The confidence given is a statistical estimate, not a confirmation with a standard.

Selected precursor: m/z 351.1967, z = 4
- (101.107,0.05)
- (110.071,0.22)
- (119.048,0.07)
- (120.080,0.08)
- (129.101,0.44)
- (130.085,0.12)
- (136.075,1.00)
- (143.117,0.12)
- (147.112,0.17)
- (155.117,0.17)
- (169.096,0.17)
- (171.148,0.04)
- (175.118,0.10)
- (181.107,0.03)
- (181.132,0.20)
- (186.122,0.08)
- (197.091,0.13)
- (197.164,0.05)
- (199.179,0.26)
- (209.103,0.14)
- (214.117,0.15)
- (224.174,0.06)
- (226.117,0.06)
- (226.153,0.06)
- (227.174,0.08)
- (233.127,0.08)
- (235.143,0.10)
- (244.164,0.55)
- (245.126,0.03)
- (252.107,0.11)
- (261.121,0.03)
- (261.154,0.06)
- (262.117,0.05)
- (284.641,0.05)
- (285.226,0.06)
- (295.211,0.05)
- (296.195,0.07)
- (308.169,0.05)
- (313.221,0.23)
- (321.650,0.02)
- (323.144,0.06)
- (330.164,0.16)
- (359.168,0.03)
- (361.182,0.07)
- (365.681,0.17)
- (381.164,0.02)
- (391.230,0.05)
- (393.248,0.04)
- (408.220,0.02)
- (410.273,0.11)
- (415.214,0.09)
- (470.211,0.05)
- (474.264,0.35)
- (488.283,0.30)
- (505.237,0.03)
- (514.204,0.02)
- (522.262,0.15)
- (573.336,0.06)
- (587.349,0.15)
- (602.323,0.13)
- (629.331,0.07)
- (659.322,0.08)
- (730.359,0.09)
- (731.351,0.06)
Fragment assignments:
147.11 y1
261.15 y2
408.22 y3
522.26 y4
659.32 y5
330.16 y5^2
730.36 y6
365.68 y6^2
415.21 y7^2
313.22 b3
410.27 b4
573.34 b5
129.10 y1-H2O
130.09 y1-NH3
505.24 y4-NH3
321.65 y5-NH3^2
224.17 b2-H2O
295.21 b3-H2O
296.20 b3-NH3
393.25 b4-NH3
101.11 a1
285.23 a3
169.10 internal-AP
181.11 internal-AH-CO
209.10 internal-AH
233.13 internal-PY-CO
252.11 internal-HN
261.12 internal-PY
262.12 internal-NF
308.17 internal-VAH
323.14 internal-AHN
470.21 internal-AHNF
110.07 imm H
120.08 imm F
136.08 imm Y
Proposed sequence: KIAPYVAHNFNK
Reliability: 99%
Alternatives: n/a
Mods: none
Formula: C66H100N18O16
Calculated mass: 1400.7565 Da
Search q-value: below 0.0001
Observed mass: 1400.758 Da
Stretches of unproven order: K1-A3

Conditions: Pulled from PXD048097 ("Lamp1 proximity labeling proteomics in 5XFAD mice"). Source species: Mus musculus. Proteins were digested with trypsin. The peptide ions were fragmented by HCD; the mass spectrometer was Q Exactive.